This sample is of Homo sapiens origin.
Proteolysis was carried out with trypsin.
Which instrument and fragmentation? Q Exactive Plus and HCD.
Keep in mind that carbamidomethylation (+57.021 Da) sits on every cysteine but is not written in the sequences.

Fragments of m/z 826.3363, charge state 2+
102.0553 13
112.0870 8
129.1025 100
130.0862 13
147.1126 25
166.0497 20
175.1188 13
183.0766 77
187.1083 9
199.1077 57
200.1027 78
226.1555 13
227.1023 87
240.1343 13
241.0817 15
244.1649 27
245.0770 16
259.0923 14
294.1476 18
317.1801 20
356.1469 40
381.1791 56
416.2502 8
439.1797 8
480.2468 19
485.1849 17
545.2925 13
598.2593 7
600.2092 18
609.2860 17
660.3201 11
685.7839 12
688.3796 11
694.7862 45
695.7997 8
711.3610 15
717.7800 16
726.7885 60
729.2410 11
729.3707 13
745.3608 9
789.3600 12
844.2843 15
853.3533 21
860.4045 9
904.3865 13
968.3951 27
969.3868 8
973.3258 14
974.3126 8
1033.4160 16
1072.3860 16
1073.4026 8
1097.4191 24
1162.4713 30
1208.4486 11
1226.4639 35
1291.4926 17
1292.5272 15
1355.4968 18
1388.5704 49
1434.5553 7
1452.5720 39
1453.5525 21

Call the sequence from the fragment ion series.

Converting the precursor at m/z 826.3363 (2+) to neutral mass gives 1650.658 Da.

The y ions, taken from the C-terminus, build up from water plus a proton (19.018):
y1 147.1126: +128.0948 = K
y2 294.1476: +147.0350 = M(+15.99)
y3 381.1791: +87.0315 = S
y4 480.2468: +99.0677 = V
y5 609.2860: +129.0392 = E
y7 853.3533: +244.0673 = a gap consistent with D + E
y8 968.3951: +115.0418 = D
y9 1097.4191: +129.0240 = E
y10 1226.4639: +129.0448 = E
y11 1355.4968: +129.0329 = E
Beyond the last y ion, up to the whole peptide (MH+): 296.17 = a gap, left open

These singly charged ions give only part of the sequence: {296.17}EEED{244.0673}EVSM[+15.9949]K.

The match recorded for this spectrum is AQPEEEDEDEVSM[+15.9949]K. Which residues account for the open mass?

296.17 = AQP (calculated 296.148)
244.0673 = ED (calculated 244.070)
The peptide's calculated mass is 1650.657 Da.

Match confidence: 0.99
Ions assigned: 102.0553: immonium E | 129.1025: y1-18 | 130.0862: y1-17 | 147.1126: y1 | 183.0766: b2-17 | 200.1027: b2 | 294.1476: y2 | 317.1801: y3-64 | 356.1469: PEE internal | 381.1791: y3 | 416.2502: y4-64 | 480.2468: y4 | 485.1849: PEEE internal | 545.2925: y5-64 | 600.2092: PEEED internal | 609.2860: y5 | 660.3201: y6-64 | 694.7862: y12-64^2+ | 717.7800: y12-18^2+ | 726.7885: y12^2+ | 789.3600: y7-64 | 853.3533: y7 | 904.3865: y8-64 | 968.3951: y8 | 1097.4191: y9 | 1162.4713: y10-64 | 1208.4486: y10-18 | 1226.4639: y10 | 1355.4968: y11 | 1388.5704: y12-64 | 1434.5553: y12-18 | 1452.5720: y12